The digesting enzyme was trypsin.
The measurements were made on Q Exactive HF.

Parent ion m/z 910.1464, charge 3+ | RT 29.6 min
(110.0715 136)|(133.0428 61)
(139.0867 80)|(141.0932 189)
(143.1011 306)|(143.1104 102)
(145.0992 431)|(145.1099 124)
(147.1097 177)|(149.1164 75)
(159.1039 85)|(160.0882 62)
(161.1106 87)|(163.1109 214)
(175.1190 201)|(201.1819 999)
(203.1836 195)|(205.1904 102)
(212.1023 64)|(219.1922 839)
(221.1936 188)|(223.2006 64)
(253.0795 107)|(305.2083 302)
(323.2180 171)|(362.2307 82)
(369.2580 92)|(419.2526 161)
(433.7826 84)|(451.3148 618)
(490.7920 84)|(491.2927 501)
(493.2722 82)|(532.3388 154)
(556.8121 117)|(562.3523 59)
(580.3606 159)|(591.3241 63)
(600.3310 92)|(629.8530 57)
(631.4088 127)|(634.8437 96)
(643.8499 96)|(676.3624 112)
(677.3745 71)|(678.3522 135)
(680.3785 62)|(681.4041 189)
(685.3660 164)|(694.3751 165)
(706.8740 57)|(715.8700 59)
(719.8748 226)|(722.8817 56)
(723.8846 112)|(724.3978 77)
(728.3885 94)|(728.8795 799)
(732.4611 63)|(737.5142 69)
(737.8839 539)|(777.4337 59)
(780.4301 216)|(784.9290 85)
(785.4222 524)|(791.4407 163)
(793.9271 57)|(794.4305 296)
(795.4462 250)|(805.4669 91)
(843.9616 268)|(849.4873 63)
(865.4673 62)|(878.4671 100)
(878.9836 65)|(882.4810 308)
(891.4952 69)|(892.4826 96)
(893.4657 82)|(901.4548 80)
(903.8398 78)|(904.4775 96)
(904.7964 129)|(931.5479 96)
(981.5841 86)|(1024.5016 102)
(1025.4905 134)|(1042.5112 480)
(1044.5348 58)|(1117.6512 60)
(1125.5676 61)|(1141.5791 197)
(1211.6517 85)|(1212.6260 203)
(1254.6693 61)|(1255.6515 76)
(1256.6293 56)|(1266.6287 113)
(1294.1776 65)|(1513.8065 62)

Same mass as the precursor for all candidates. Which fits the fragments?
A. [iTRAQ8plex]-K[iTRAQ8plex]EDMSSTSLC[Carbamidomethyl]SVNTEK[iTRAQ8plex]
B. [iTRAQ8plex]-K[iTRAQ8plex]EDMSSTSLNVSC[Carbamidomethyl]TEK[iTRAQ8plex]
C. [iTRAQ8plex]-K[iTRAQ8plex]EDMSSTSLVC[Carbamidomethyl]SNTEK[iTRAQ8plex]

Answer: C

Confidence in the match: 99%
Interpreted peaks: 133.04 (C(cam) immonium) | 369.26 (b1++) | 433.78 (b2++) | 451.31 (y1) | 491.29 (b3++) | 556.81 (b4++) | 562.35 (y2-H2O) | 580.36 (y2) | 591.32 (b5-H2O++) | 600.33 (b5++) | 634.84 (b6-H2O++) | 643.85 (b6++) | 681.40 (y3) | 685.37 (b7-H2O++) | 694.38 (b7++) | 728.88 (b8-H2O++) | 737.51 (b1) | 737.88 (b8++) | 777.43 (y4-H2O) | 785.42 (b9-H2O++) | 794.43 (b9++) | 795.45 (y4) | 843.96 (b10++) | 865.47 (y5-NH3) | 882.48 (y5) | 904.48 (p-NH3+++) | 981.58 (b3) | 1024.50 (b13++) | 1025.49 (y6-NH3) | 1042.51 (y6) | 1141.58 (y7) | 1254.67 (y8)